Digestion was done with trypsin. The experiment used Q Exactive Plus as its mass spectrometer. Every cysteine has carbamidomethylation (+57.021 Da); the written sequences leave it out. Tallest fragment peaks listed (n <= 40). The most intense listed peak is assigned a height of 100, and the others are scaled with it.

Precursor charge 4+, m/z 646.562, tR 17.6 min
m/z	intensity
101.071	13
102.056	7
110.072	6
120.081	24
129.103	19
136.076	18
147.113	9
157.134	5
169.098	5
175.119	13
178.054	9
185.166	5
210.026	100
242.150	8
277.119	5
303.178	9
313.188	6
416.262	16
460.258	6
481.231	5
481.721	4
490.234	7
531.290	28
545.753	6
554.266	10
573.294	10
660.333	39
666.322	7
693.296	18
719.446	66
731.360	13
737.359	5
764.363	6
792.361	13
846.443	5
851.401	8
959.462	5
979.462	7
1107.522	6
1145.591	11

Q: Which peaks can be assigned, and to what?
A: imm Q (101.071); imm E (102.056); imm H (110.072); imm F (120.081); y1 (175.119); y2 (303.178); y3 (416.262); b9-H2O^2 (481.231); b9-NH3^2 (481.721); b9^2 (490.234); y4 (531.290); b10-NH3^2 (545.753); b10^2 (554.266); y5 (660.333); b6 (666.322); b7 (737.359); b8 (851.401); y8 (959.462); b9 (979.462); b10 (1107.522)

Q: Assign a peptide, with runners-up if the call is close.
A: GTQLHEANQQLQFENNAEDLQR (prob. 99%)

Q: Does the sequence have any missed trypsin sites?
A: Zero missed sites.

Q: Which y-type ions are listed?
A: y1, y2, y3, y4, y5 and y8.